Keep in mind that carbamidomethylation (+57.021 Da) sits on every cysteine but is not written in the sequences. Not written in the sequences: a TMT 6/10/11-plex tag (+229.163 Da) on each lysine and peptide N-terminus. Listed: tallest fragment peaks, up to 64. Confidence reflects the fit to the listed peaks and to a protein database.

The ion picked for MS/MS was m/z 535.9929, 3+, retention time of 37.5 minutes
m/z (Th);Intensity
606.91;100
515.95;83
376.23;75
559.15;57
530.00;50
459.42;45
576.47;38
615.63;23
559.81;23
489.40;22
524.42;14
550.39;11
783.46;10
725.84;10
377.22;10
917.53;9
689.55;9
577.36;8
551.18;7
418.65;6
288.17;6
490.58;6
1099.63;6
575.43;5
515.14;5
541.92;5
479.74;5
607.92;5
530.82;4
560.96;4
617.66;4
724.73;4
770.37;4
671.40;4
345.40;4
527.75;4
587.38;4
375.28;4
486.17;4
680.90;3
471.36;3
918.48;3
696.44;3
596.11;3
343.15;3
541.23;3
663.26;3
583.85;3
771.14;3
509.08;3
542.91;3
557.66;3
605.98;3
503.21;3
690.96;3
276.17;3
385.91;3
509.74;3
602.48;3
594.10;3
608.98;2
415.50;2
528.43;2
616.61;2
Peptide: ALELNM[+15.9949]LSLK, secure, 99%
Calculated monoisotopic mass: 1604.9577 Da
Matched intensity: 73%
Backbone bonds with an ion: 5 of 9
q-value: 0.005
Source protein: Phosphoserine aminotransferase (PSAT1, Q9Y617)
Precursor neutral mass: 1604.957 Da
Assigned peaks: y1 = 376.23; y2 = 489.40; y3 = 576.47; y4 = 689.55; b5++ = 385.91; b6 = 917.53; b6++ = 459.42; b7++ = 515.95; b8++ = 559.15; b9++ = 615.63; y2-H2O = 471.36; b8-H2O = 1099.63; b8-H2O++ = 550.39; b9-H2O++ = 606.91; precursor-H2O+++ = 530.00; y1 isotope = 377.22; y2 isotope = 490.58; y3 isotope = 577.36; b6 isotope = 918.48

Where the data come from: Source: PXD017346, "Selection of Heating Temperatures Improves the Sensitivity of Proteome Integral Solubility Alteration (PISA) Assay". Sample species: Homo sapiens. Sample conditions: material: cell line lysate. Protein cleavage by trypsin. Instrument and fragmentation method: Orbitrap Fusion, CID. Fragment masses are of low resolution, good to about 0.5 m/z.